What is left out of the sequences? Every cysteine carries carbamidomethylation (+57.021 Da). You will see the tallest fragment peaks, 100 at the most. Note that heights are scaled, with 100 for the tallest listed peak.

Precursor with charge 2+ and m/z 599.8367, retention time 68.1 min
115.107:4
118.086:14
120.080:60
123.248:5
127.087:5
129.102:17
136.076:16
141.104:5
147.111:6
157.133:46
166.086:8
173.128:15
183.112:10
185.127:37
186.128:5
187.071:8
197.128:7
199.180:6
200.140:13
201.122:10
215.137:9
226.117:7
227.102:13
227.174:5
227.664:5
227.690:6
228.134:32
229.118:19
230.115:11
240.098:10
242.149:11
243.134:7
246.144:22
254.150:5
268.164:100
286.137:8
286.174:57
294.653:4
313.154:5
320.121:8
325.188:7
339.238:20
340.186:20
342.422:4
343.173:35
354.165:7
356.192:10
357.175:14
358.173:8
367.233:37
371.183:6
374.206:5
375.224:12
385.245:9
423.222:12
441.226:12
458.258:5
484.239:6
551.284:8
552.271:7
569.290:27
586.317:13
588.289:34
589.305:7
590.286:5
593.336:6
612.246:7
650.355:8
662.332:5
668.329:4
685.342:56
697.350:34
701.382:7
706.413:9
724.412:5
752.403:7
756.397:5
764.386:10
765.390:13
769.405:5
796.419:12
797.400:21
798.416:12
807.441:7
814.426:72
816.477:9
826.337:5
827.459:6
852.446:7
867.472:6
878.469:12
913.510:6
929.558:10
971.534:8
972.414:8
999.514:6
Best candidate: ALTVPELTQQV (99%)
Elemental formula: C53H91N13O18 | Intensity explained: 46% | Backbone bonds with an ion: 7 of 10 | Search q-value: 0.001 | Protein match: Tubulin beta chain (TUBB, P07437) | Organism: Homo sapiens | Measured neutral mass: 1197.659 Da | Order not fixed by the main ion series: A1-L2, P5-L7
Fragment annotation: 118.086: y1+; 157.133: a2+; 185.127: b2+; 186.128: b2+ 13C; 228.134: y2-H2O+; 229.118: y2-NH3+; 246.144: y2+; 268.164: b3-H2O+; 286.174: b3+; 340.186: internal PEL; 356.192: y3-H2O+; 357.175: y3-NH3+; 358.173: internal TQQ; 367.233: b4-H2O+; 374.206: y3+; 385.245: b4+; 569.290: internal PELTQ; 593.336: b6-H2O+; 697.350: internal PELTQQ; 706.413: b7-H2O+; 724.412: b7+; 796.419: y7-H2O+; 797.400: y7-NH3+; 814.426: y7+; 913.510: y8+

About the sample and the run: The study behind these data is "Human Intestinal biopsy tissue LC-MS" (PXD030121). This one is from Homo sapiens. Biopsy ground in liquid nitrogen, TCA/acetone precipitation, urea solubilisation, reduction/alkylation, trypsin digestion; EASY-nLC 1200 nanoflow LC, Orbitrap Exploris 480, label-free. The sample: material: colon biopsy tissue; clinical group: severe ulcerative colitis; treatment: none (no infliximab history). Digestion enzyme: trypsin. Mass spectrometer Orbitrap Exploris 480, fragmentation HCD.